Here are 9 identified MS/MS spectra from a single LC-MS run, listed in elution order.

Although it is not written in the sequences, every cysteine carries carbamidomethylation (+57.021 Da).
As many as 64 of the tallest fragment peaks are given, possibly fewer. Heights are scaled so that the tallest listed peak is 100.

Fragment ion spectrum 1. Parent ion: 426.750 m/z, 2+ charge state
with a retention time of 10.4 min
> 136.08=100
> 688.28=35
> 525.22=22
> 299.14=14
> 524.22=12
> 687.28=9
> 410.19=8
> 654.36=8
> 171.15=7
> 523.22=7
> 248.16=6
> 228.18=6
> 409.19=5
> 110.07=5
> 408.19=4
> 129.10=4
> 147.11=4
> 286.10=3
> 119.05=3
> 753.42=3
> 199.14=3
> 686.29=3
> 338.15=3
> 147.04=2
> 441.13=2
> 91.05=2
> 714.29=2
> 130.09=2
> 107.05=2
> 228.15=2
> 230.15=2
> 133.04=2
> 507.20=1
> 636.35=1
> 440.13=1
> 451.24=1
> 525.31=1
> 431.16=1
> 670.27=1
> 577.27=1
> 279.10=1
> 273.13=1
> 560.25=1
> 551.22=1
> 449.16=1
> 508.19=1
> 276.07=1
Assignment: VVEAHIGK
Match probability: 90%
Formula: C38H65N11O11
Theoretical neutral mass: 851.4865 Da
Intensity explained: 12%
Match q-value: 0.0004
Residues the ladder does not order: A4-G7
Explained peaks:
> 136.08=100 [none]
> 688.28=35 [none]
> 525.22=22 [none]
> 299.14=14 [none]
> 524.22=12 [none]
> 687.28=9 [none]
> 410.19=8 [none]
> 654.36=8 [y6+]
> 171.15=7 [a2+]
> 523.22=7 [none]
> 248.16=6 [none]
> 228.18=6 [none]
> 409.19=5 [none]
> 110.07=5 [Imm-H]
> 408.19=4 [none]
> 129.10=4 [y1-H2O+]
> 147.11=4 [y1+]
> 286.10=3 [none]
> 119.05=3 [none]
> 753.42=3 [y7+]
> 199.14=3 [b2+]
> 686.29=3 [none]
> 338.15=3 [none]
> 147.04=2 [none]
> 441.13=2 [none]
> 91.05=2 [none]
> 714.29=2 [none]
> 130.09=2 [y1-NH3+]
> 107.05=2 [none]
> 228.15=2 [none]
> 230.15=2 [none]
> 133.04=2 [none]
> 507.20=1 [none]
> 636.35=1 [y6-H2O+]
> 440.13=1 [none]
> 451.24=1 [none]
> 525.31=1 [y5+]
> 431.16=1 [none]
> 670.27=1 [none]
> 577.27=1 [none]
> 279.10=1 [none]
> 273.13=1 [none]
> 560.25=1 [none]
> 551.22=1 [none]
> 449.16=1 [none]
> 508.19=1 [none]
> 276.07=1 [none]

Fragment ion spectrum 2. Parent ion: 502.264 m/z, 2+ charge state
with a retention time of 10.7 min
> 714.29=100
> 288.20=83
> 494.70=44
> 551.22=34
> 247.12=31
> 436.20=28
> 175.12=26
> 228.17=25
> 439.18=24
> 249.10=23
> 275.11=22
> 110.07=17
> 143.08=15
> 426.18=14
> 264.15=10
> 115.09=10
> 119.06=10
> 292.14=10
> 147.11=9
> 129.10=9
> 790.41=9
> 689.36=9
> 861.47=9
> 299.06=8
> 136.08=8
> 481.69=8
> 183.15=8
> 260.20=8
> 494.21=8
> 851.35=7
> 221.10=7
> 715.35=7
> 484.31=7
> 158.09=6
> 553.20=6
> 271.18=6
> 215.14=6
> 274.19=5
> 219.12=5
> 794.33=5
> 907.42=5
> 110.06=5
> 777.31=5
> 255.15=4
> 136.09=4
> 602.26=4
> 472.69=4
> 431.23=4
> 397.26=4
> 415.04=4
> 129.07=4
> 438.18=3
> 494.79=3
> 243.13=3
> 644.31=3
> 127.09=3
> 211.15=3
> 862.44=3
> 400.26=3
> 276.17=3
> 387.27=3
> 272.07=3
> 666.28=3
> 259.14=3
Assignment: AAATYEHIK
Match probability: 90%
Formula: C45H70N12O14
Theoretical neutral mass: 1002.5134 Da
Intensity explained: 13%
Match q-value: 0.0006
Protein's organism: Equus caballus
Residues the ladder does not order: Y5-E6
Explained peaks:
> 714.29=100 [none]
> 288.20=83 [none]
> 494.70=44 [none]
> 551.22=34 [none]
> 247.12=31 [none]
> 436.20=28 [none]
> 175.12=26 [none]
> 228.17=25 [none]
> 439.18=24 [none]
> 249.10=23 [none]
> 275.11=22 [none]
> 110.07=17 [Imm-H]
> 143.08=15 [b2+]
> 426.18=14 [none]
> 264.15=10 [none]
> 115.09=10 [a2+]
> 119.06=10 [none]
> 292.14=10 [none]
> 147.11=9 [y1+]
> 129.10=9 [y1-H2O+]
> 790.41=9 [y6+]
> 689.36=9 [y5+]
> 861.47=9 [none]
> 299.06=8 [none]
> 136.08=8 [Imm-Y]
> 481.69=8 [none]
> 183.15=8 [none]
> 260.20=8 [y2+]
> 494.21=8 [none]
> 851.35=7 [none]
> 221.10=7 [none]
> 715.35=7 [none]
> 484.31=7 [none]
> 158.09=6 [none]
> 553.20=6 [none]
> 271.18=6 [none]
> 215.14=6 [none]
> 274.19=5 [none]
> 219.12=5 [none]
> 794.33=5 [none]
> 907.42=5 [none]
> 110.06=5 [none]
> 777.31=5 [none]
> 255.15=4 [none]
> 136.09=4 [none]
> 602.26=4 [none]
> 472.69=4 [none]
> 431.23=4 [none]
> 397.26=4 [y3+]
> 415.04=4 [none]
> 129.07=4 [none]
> 438.18=3 [none]
> 494.79=3 [none]
> 243.13=3 [none]
> 644.31=3 [none]
> 127.09=3 [none]
> 211.15=3 [none]
> 862.44=3 [none]
> 400.26=3 [none]
> 276.17=3 [none]
> 387.27=3 [none]
> 272.07=3 [none]
> 666.28=3 [none]
> 259.14=3 [none]

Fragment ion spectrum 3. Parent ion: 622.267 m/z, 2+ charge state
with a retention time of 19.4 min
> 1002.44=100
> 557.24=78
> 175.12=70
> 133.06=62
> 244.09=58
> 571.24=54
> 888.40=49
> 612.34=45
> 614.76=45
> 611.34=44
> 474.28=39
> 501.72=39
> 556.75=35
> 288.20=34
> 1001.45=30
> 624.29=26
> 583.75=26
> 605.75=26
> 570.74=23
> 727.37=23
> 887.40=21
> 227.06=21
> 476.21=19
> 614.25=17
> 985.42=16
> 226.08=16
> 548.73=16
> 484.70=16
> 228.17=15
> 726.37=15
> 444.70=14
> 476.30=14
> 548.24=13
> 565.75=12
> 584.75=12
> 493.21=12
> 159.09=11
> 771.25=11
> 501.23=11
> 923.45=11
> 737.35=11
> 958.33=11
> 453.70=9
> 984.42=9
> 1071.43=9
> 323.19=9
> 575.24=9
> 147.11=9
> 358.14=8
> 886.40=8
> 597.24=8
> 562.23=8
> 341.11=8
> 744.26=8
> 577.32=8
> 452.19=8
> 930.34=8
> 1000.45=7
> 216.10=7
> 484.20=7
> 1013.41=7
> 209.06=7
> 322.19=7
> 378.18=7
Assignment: DQNCDHWIR
Match probability: 99%
Formula: C51H74N18O17S
Theoretical neutral mass: 1242.5200 Da
Intensity explained: 24%
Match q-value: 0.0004
Protein's organism: Equus caballus
Residues the ladder does not order: D1-Q2
Explained peaks:
> 1002.44=100 [none]
> 557.24=78 [none]
> 175.12=70 [y1+]
> 133.06=62 [none]
> 244.09=58 [b2+]
> 571.24=54 [none]
> 888.40=49 [none]
> 612.34=45 [none]
> 614.76=45 [none]
> 611.34=44 [y4+]
> 474.28=39 [y3+]
> 501.72=39 [none]
> 556.75=35 [none]
> 288.20=34 [y2+]
> 1001.45=30 [none]
> 624.29=26 [none]
> 583.75=26 [none]
> 605.75=26 [none]
> 570.74=23 [none]
> 727.37=23 [none]
> 887.40=21 [none]
> 227.06=21 [b2-NH3+]
> 476.21=19 [none]
> 614.25=17 [none]
> 985.42=16 [none]
> 226.08=16 [b2-H2O+]
> 548.73=16 [none]
> 484.70=16 [none]
> 228.17=15 [none]
> 726.37=15 [y5+]
> 444.70=14 [none]
> 476.30=14 [none]
> 548.24=13 [none]
> 565.75=12 [none]
> 584.75=12 [none]
> 493.21=12 [none]
> 159.09=11 [Imm-W]
> 771.25=11 [none]
> 501.23=11 [none]
> 923.45=11 [none]
> 737.35=11 [none]
> 958.33=11 [none]
> 453.70=9 [none]
> 984.42=9 [none]
> 1071.43=9 [none]
> 323.19=9 [none]
> 575.24=9 [none]
> 147.11=9 [none]
> 358.14=8 [b3+]
> 886.40=8 [y6+]
> 597.24=8 [none]
> 562.23=8 [none]
> 341.11=8 [b3-NH3+]
> 744.26=8 [none]
> 577.32=8 [none]
> 452.19=8 [none]
> 930.34=8 [none]
> 1000.45=7 [none]
> 216.10=7 [a2+]
> 484.20=7 [none]
> 1013.41=7 [none]
> 209.06=7 [none]
> 322.19=7 [none]
> 378.18=7 [none]

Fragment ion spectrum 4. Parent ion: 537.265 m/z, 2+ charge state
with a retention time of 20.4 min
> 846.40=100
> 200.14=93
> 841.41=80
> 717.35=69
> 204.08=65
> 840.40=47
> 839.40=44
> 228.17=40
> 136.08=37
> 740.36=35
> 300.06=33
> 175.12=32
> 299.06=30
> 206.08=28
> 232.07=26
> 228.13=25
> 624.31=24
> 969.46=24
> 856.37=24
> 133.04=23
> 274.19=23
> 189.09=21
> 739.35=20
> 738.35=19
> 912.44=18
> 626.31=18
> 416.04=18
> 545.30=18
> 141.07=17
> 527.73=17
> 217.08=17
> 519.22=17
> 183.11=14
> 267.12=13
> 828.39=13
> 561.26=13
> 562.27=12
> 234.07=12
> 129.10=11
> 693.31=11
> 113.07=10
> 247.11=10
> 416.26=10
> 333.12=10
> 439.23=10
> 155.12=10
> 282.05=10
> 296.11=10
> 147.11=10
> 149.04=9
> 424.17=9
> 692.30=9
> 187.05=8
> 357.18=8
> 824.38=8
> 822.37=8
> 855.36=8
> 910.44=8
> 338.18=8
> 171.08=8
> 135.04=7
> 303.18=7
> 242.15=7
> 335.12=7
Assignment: NLEGDELQR
Match probability: 99%
Formula: C43H72N14O18
Theoretical neutral mass: 1072.5149 Da
Intensity explained: 27%
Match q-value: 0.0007
Protein's organism: Equus caballus
Residues the ladder does not order: N1-L2, G4-D5
Explained peaks:
> 846.40=100 [y7+]
> 200.14=93 [a2+]
> 841.41=80 [none]
> 717.35=69 [y6+]
> 204.08=65 [none]
> 840.40=47 [none]
> 839.40=44 [none]
> 228.17=40 [none]
> 136.08=37 [none]
> 740.36=35 [none]
> 300.06=33 [none]
> 175.12=32 [y1+]
> 299.06=30 [none]
> 206.08=28 [none]
> 232.07=26 [none]
> 228.13=25 [b2+]
> 624.31=24 [none]
> 969.46=24 [none]
> 856.37=24 [none]
> 133.04=23 [none]
> 274.19=23 [none]
> 189.09=21 [none]
> 739.35=20 [none]
> 738.35=19 [none]
> 912.44=18 [none]
> 626.31=18 [none]
> 416.04=18 [none]
> 545.30=18 [y4+]
> 141.07=17 [none]
> 527.73=17 [none]
> 217.08=17 [none]
> 519.22=17 [none]
> 183.11=14 [none]
> 267.12=13 [none]
> 828.39=13 [y7-H2O+]
> 561.26=13 [none]
> 562.27=12 [none]
> 234.07=12 [none]
> 129.10=11 [none]
> 693.31=11 [none]
> 113.07=10 [none]
> 247.11=10 [none]
> 416.26=10 [y3+]
> 333.12=10 [none]
> 439.23=10 [none]
> 155.12=10 [none]
> 282.05=10 [none]
> 296.11=10 [none]
> 147.11=10 [none]
> 149.04=9 [none]
> 424.17=9 [none]
> 692.30=9 [none]
> 187.05=8 [none]
> 357.18=8 [b3+]
> 824.38=8 [none]
> 822.37=8 [none]
> 855.36=8 [none]
> 910.44=8 [none]
> 338.18=8 [none]
> 171.08=8 [none]
> 135.04=7 [none]
> 303.18=7 [y2+]
> 242.15=7 [none]
> 335.12=7 [none]

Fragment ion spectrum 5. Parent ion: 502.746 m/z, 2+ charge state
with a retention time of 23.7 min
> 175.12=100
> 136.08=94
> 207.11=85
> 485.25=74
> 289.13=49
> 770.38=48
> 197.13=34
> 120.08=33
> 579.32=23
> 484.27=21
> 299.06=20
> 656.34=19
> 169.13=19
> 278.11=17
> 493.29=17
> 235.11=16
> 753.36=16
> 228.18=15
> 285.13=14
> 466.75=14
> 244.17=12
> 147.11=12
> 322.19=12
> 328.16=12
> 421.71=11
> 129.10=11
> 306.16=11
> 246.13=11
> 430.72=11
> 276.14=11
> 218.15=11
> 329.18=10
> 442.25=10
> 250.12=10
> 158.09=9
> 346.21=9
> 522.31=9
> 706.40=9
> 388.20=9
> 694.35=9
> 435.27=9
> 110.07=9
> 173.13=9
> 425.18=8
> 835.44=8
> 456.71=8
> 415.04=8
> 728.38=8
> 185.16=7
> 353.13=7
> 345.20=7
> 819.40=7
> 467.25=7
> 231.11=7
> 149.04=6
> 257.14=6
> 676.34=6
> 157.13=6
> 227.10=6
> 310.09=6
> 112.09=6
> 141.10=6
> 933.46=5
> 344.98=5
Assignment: AYNYFQAK
Match probability: 99%
Formula: C48H65N11O13
Theoretical neutral mass: 1003.4763 Da
Intensity explained: 34%
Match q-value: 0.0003
Protein's organism: Equus caballus
Residues the ladder does not order: A1-Y2, Y4-F5
Explained peaks:
> 175.12=100 [none]
> 136.08=94 [Imm-Y]
> 207.11=85 [a2+]
> 485.25=74 [none]
> 289.13=49 [none]
> 770.38=48 [y6+]
> 197.13=34 [none]
> 120.08=33 [Imm-F]
> 579.32=23 [none]
> 484.27=21 [none]
> 299.06=20 [none]
> 656.34=19 [y5+]
> 169.13=19 [none]
> 278.11=17 [none]
> 493.29=17 [none]
> 235.11=16 [b2+]
> 753.36=16 [y6-NH3+]
> 228.18=15 [none]
> 285.13=14 [none]
> 466.75=14 [none]
> 244.17=12 [none]
> 147.11=12 [y1+]
> 322.19=12 [none]
> 328.16=12 [none]
> 421.71=11 [none]
> 129.10=11 [y1-H2O+]
> 306.16=11 [none]
> 246.13=11 [none]
> 430.72=11 [none]
> 276.14=11 [none]
> 218.15=11 [y2+]
> 329.18=10 [y3-NH3+]
> 442.25=10 [none]
> 250.12=10 [none]
> 158.09=9 [none]
> 346.21=9 [y3+]
> 522.31=9 [none]
> 706.40=9 [none]
> 388.20=9 [none]
> 694.35=9 [none]
> 435.27=9 [none]
> 110.07=9 [none]
> 173.13=9 [none]
> 425.18=8 [NYF internal]
> 835.44=8 [none]
> 456.71=8 [none]
> 415.04=8 [none]
> 728.38=8 [none]
> 185.16=7 [none]
> 353.13=7 [none]
> 345.20=7 [none]
> 819.40=7 [none]
> 467.25=7 [none]
> 231.11=7 [none]
> 149.04=6 [none]
> 257.14=6 [none]
> 676.34=6 [none]
> 157.13=6 [none]
> 227.10=6 [none]
> 310.09=6 [none]
> 112.09=6 [none]
> 141.10=6 [none]
> 933.46=5 [none]
> 344.98=5 [none]

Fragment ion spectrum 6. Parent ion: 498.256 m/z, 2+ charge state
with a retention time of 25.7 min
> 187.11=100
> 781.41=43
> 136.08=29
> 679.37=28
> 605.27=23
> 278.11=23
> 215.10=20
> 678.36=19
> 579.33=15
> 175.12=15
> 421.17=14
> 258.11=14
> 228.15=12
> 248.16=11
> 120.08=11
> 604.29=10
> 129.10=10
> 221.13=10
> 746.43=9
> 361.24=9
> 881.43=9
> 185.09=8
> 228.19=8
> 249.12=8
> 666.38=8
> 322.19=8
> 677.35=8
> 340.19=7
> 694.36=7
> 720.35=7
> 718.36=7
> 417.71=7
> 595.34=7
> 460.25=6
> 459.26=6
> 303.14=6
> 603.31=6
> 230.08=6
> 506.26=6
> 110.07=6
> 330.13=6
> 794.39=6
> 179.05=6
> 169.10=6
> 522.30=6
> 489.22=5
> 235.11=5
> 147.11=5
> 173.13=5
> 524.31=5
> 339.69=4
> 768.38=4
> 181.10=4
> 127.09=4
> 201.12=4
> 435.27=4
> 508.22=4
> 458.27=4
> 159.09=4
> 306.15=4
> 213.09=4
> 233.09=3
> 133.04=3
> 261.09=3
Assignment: DVDAAYITK
Match probability: 99%
Formula: C44H70N10O16
Theoretical neutral mass: 994.4971 Da
Intensity explained: 42%
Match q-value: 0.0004
Protein's organism: Equus caballus
Residues the ladder does not order: D1-V2
Explained peaks:
> 187.11=100 [a2+]
> 781.41=43 [y7+]
> 136.08=29 [Imm-Y]
> 679.37=28 [none]
> 605.27=23 [none]
> 278.11=23 [none]
> 215.10=20 [b2+]
> 678.36=19 [none]
> 579.33=15 [none]
> 175.12=15 [none]
> 421.17=14 [DAAY internal]
> 258.11=14 [DAA internal]
> 228.15=12 [none]
> 248.16=11 [y2+]
> 120.08=11 [none]
> 604.29=10 [none]
> 129.10=10 [y1-H2O+]
> 221.13=10 [none]
> 746.43=9 [none]
> 361.24=9 [y3+]
> 881.43=9 [none]
> 185.09=8 [none]
> 228.19=8 [none]
> 249.12=8 [none]
> 666.38=8 [y6+]
> 322.19=8 [none]
> 677.35=8 [none]
> 340.19=7 [none]
> 694.36=7 [none]
> 720.35=7 [none]
> 718.36=7 [none]
> 417.71=7 [none]
> 595.34=7 [y5+]
> 460.25=6 [none]
> 459.26=6 [none]
> 303.14=6 [none]
> 603.31=6 [none]
> 230.08=6 [none]
> 506.26=6 [none]
> 110.07=6 [none]
> 330.13=6 [b3+]
> 794.39=6 [none]
> 179.05=6 [none]
> 169.10=6 [none]
> 522.30=6 [none]
> 489.22=5 [none]
> 235.11=5 [none]
> 147.11=5 [y1+]
> 173.13=5 [none]
> 524.31=5 [y4+]
> 339.69=4 [none]
> 768.38=4 [none]
> 181.10=4 [none]
> 127.09=4 [none]
> 201.12=4 [none]
> 435.27=4 [none]
> 508.22=4 [none]
> 458.27=4 [none]
> 159.09=4 [none]
> 306.15=4 [AAY internal]
> 213.09=4 [none]
> 233.09=3 [none]
> 133.04=3 [none]
> 261.09=3 [none]

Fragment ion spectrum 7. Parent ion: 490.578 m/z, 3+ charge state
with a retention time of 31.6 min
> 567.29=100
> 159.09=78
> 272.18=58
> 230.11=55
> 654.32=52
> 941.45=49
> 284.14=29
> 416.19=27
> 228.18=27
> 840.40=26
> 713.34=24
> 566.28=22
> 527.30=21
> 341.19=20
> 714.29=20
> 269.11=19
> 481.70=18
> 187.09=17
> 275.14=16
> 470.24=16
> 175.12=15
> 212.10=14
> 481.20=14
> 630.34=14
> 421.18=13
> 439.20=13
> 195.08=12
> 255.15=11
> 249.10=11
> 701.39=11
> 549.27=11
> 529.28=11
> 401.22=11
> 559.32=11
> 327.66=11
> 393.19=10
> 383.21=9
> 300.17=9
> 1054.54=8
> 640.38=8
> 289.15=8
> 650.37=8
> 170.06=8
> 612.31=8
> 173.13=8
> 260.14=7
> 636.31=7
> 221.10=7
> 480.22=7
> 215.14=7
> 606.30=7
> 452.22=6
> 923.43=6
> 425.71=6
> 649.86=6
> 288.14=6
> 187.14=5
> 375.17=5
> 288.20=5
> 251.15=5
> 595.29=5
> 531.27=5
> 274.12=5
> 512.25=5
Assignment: TQWITWSPEGHK
Match probability: 99%
Formula: C68H96N18O19
Theoretical neutral mass: 1468.7099 Da
Intensity explained: 63%
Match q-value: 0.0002
Protein's organism: Equus caballus
Residues the ladder does not order: T1-Q2, G10-K12
Explained peaks:
> 567.29=100 [y5+]
> 159.09=78 [Imm-W]
> 272.18=58 [WI-CO internal]
> 230.11=55 [b2+]
> 654.32=52 [y6+]
> 941.45=49 [y8+]
> 284.14=29 [y5++]
> 416.19=27 [b3+]
> 228.18=27 [none]
> 840.40=26 [y7+]
> 713.34=24 [none]
> 566.28=22 [none]
> 527.30=21 [none]
> 341.19=20 [y3+]
> 714.29=20 [none]
> 269.11=19 [none]
> 481.70=18 [none]
> 187.09=17 [none]
> 275.14=16 [y5-H2O++]
> 470.24=16 [y4+]
> 175.12=15 [none]
> 212.10=14 [b2-H2O+]
> 481.20=14 [none]
> 630.34=14 [none]
> 421.18=13 [PEGH internal]
> 439.20=13 [none]
> 195.08=12 [none]
> 255.15=11 [none]
> 249.10=11 [none]
> 701.39=11 [none]
> 549.27=11 [y5-H2O+]
> 529.28=11 [b4+]
> 401.22=11 [WIT internal]
> 559.32=11 [none]
> 327.66=11 [y6++]
> 393.19=10 [none]
> 383.21=9 [WIT-H2O internal]
> 300.17=9 [WI internal]
> 1054.54=8 [y9+]
> 640.38=8 [none]
> 289.15=8 [none]
> 650.37=8 [none]
> 170.06=8 [none]
> 612.31=8 [none]
> 173.13=8 [none]
> 260.14=7 [TW-CO internal]
> 636.31=7 [y6-H2O+]
> 221.10=7 [none]
> 480.22=7 [none]
> 215.14=7 [IT internal]
> 606.30=7 [none]
> 452.22=6 [y4-H2O+]
> 923.43=6 [y8-H2O+]
> 425.71=6 [none]
> 649.86=6 [none]
> 288.14=6 [TW internal]
> 187.14=5 [IT-CO internal]
> 375.17=5 [none]
> 288.20=5 [none]
> 251.15=5 [none]
> 595.29=5 [none]
> 531.27=5 [none]
> 274.12=5 [WS internal]
> 512.25=5 [b4-NH3+]

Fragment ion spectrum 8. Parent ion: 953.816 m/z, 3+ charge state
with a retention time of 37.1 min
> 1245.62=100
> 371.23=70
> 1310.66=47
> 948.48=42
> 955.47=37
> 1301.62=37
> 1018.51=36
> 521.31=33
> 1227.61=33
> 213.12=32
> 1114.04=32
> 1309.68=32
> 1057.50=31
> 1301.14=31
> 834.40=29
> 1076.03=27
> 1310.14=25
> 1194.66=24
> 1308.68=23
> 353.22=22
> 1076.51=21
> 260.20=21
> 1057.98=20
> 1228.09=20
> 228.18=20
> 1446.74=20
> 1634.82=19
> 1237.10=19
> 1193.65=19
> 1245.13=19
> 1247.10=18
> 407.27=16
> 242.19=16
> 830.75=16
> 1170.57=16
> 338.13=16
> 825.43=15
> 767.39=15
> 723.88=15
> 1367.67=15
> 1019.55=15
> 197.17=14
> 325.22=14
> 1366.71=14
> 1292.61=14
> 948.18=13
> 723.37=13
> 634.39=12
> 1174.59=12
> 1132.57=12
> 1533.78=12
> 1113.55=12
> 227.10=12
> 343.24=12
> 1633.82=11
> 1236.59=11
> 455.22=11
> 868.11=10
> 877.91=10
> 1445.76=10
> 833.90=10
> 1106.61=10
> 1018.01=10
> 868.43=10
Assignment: KIEPELDGSSAVTSHDSSTNGLINFIK
Match probability: 90%
Formula: C123H199N33O45
Theoretical neutral mass: 2858.4298 Da
Intensity explained: 35%
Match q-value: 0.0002
Residues the ladder does not order: K1-I2, P4-D7, G8-V12, T13-S14, S17-L22, I26-K27
Explained peaks:
> 1245.62=100 [none]
> 371.23=70 [b3+]
> 1310.66=47 [b13-NH3+]
> 948.48=42 [none]
> 955.47=37 [none]
> 1301.62=37 [none]
> 1018.51=36 [none]
> 521.31=33 [y4+]
> 1227.61=33 [none]
> 213.12=32 [none]
> 1114.04=32 [none]
> 1309.68=32 [y12+ isotope]
> 1057.50=31 [none]
> 1301.14=31 [none]
> 834.40=29 [none]
> 1076.03=27 [none]
> 1310.14=25 [none]
> 1194.66=24 [y11+ isotope]
> 1308.68=23 [y12+]
> 353.22=22 [b3-H2O+]
> 1076.51=21 [none]
> 260.20=21 [y2+]
> 1057.98=20 [none]
> 1228.09=20 [none]
> 228.18=20 [none]
> 1446.74=20 [none]
> 1634.82=19 [y15+ isotope]
> 1237.10=19 [none]
> 1193.65=19 [y11+]
> 1245.13=19 [none]
> 1247.10=18 [none]
> 407.27=16 [y3+]
> 242.19=16 [b2+]
> 830.75=16 [none]
> 1170.57=16 [none]
> 338.13=16 [none]
> 825.43=15 [b7+]
> 767.39=15 [b15-H2O++]
> 723.88=15 [y13++ isotope]
> 1367.67=15 [none]
> 1019.55=15 [none]
> 197.17=14 [none]
> 325.22=14 [none]
> 1366.71=14 [none]
> 1292.61=14 [none]
> 948.18=13 [none]
> 723.37=13 [y13++]
> 634.39=12 [y5+]
> 1174.59=12 [none]
> 1132.57=12 [none]
> 1533.78=12 [none]
> 1113.55=12 [none]
> 227.10=12 [none]
> 343.24=12 [a3+]
> 1633.82=11 [y15+]
> 1236.59=11 [y24-NH3++]
> 455.22=11 [PELD internal]
> 868.11=10 [none]
> 877.91=10 [none]
> 1445.76=10 [none]
> 833.90=10 [b16++]
> 1106.61=10 [none]
> 1018.01=10 [y20++]
> 868.43=10 [none]

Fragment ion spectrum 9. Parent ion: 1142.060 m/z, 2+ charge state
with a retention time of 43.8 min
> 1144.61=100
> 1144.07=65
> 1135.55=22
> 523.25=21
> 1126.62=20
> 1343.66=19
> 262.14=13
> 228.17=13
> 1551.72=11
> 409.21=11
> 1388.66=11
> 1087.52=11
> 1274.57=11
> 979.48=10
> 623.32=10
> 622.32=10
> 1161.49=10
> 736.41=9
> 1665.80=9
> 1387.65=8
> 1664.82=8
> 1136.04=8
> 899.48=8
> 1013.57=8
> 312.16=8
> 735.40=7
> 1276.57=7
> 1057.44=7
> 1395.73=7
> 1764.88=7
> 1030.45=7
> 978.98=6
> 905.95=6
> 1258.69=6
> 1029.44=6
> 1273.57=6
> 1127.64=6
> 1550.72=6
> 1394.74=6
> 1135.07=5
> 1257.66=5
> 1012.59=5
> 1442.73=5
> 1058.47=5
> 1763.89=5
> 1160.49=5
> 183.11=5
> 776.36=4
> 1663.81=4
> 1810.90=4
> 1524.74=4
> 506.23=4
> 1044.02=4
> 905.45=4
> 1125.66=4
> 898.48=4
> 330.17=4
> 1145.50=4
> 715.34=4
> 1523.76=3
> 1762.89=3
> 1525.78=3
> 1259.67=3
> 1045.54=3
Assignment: ISEFGNNEHMILYLVNFDK
Match probability: 90%
Formula: C104H155N25O31S
Theoretical neutral mass: 2282.1042 Da
Intensity explained: 14%
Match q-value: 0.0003
Residues the ladder does not order: I1-E3, F4-L12, D18-K19
Explained peaks:
> 1144.61=100 [none]
> 1144.07=65 [none]
> 1135.55=22 [none]
> 523.25=21 [y4+]
> 1126.62=20 [none]
> 1343.66=19 [none]
> 262.14=13 [y2+]
> 228.17=13 [none]
> 1551.72=11 [none]
> 409.21=11 [y3+]
> 1388.66=11 [none]
> 1087.52=11 [none]
> 1274.57=11 [none]
> 979.48=10 [none]
> 623.32=10 [none]
> 622.32=10 [y5+]
> 1161.49=10 [none]
> 736.41=9 [none]
> 1665.80=9 [none]
> 1387.65=8 [none]
> 1664.82=8 [none]
> 1136.04=8 [none]
> 899.48=8 [none]
> 1013.57=8 [none]
> 312.16=8 [b3-H2O+]
> 735.40=7 [y6+]
> 1276.57=7 [none]
> 1057.44=7 [none]
> 1395.73=7 [none]
> 1764.88=7 [none]
> 1030.45=7 [none]
> 978.98=6 [none]
> 905.95=6 [none]
> 1258.69=6 [none]
> 1029.44=6 [none]
> 1273.57=6 [none]
> 1127.64=6 [none]
> 1550.72=6 [none]
> 1394.74=6 [none]
> 1135.07=5 [none]
> 1257.66=5 [none]
> 1012.59=5 [none]
> 1442.73=5 [none]
> 1058.47=5 [none]
> 1763.89=5 [none]
> 1160.49=5 [none]
> 183.11=5 [b2-H2O+]
> 776.36=4 [none]
> 1663.81=4 [none]
> 1810.90=4 [none]
> 1524.74=4 [none]
> 506.23=4 [y4-NH3+]
> 1044.02=4 [none]
> 905.45=4 [none]
> 1125.66=4 [none]
> 898.48=4 [y7+]
> 330.17=4 [b3+]
> 1145.50=4 [none]
> 715.34=4 [none]
> 1523.76=3 [none]
> 1762.89=3 [none]
> 1525.78=3 [none]
> 1259.67=3 [none]
> 1045.54=3 [none]

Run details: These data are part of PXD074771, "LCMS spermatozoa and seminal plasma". Source species: Equus caballus. Sample conditions: material: seminal plasma. The sample was digested using trypsin. For these measurements the instrument was Q Exactive HF and fragmentation was done by HCD.